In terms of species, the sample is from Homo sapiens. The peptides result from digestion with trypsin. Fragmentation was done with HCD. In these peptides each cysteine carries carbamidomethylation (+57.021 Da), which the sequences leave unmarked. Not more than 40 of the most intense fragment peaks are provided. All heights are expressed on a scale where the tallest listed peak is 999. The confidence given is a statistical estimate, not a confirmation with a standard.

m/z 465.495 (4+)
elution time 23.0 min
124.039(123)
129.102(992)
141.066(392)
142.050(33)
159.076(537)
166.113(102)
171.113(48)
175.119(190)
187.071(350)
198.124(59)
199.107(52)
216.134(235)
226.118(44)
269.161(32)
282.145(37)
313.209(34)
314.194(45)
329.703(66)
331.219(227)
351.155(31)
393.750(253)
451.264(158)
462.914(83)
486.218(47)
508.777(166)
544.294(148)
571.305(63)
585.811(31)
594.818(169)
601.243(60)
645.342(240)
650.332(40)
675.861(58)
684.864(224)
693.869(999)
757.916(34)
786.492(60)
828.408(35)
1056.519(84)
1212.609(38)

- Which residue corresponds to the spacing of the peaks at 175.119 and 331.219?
  Subtraction gives 156.100, which matches the residue mass of arginine (R) (156.101).

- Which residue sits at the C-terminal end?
  Arginine [R].

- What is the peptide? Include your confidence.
  GEASKPTTADN(+0.98)KVIDRR - 99%

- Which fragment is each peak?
  a2 (159.08), y2++ (166.11), PT-CO internal (171.11), y1 (175.12), b2 (187.07), SK-H2O internal (198.12), PT internal (199.11), SK internal (216.13), y2-H2O (313.21), y2-NH3 (314.19), y5++ (329.70), y2 (331.22), y6++ (393.75), y7++ (451.26), y12+++ (462.91), PTTAD internal (486.22), y8++ (508.78), y9++ (544.29), y10-H2O++ (585.81), y10++ (594.82), PTTADN(+0.98) internal (601.24), y11++ (645.34), y12-H2O++ (684.86), y12++ (693.87), y13++ (757.92), y6 (786.49)

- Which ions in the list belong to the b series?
  b2.

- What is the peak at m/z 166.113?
  At m/z 166.113: y2++, corresponding to the last 2 residues (RR), charge 2+.

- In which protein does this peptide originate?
  Microtubule-associated protein 6 (MAP6, Q96JE9), residues 342 to 358.

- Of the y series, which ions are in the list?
  y1, y2, y5, y6, y7, y8, y9, y10, y11, y12 and y13.